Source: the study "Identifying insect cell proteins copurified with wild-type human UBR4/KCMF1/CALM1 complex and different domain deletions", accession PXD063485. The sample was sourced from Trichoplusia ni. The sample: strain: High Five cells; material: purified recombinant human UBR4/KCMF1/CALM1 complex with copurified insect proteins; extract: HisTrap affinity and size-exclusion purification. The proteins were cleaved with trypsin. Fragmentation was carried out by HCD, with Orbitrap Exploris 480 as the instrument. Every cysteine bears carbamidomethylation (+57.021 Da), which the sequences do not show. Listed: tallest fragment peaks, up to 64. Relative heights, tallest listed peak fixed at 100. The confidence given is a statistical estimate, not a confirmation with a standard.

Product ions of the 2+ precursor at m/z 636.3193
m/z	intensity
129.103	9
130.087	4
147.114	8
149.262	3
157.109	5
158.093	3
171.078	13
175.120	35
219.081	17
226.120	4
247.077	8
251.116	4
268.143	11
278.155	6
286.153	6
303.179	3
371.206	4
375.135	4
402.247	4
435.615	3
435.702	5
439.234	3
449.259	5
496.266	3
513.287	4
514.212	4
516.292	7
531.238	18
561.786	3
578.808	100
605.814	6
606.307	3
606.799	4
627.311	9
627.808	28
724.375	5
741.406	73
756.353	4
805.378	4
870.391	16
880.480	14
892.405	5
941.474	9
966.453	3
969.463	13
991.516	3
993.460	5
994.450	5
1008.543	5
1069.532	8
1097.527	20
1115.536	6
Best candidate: DMQRPQNVQR (0.99)
Mods: none
Calculated mass: 1270.6201 Da
Cleavages seen: 8 of 9
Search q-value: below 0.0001
Source protein: 40S ribosomal protein S26 (LOC113503792, A0A7E5WLS0)
Neutral mass: 1270.624 Da
Residues whose order the peaks leave open: P5-Q6
Fragment annotation: 175.120 (y_1); 303.179 (y_2); 402.247 (y_3); 516.292 (y_4); 741.406 (y_6); 371.206 (y_6++); 449.259 (y_7++); 513.287 (y_8++); 578.808 (y_9++); 247.077 (b_2); 375.135 (b_3); 531.238 (b_4); 756.353 (b_6); 870.391 (b_7); 435.702 (b_7++); 969.463 (b_8); 1097.527 (b_9); 157.109 (y_1-H2O); 158.093 (y_1-NH3); 286.153 (y_2-NH3); 724.375 (y_6-NH3); 880.480 (y_7-NH3); 1008.543 (y_8-NH3); 514.212 (b_4-NH3); 219.081 (a_2); 941.474 (a_8); 1069.532 (a_9); 627.311 (p-H2O++); 627.808 (p-NH3++); 226.120 (int PQ); 439.234 (int PQNV); 496.266 (int RPQN)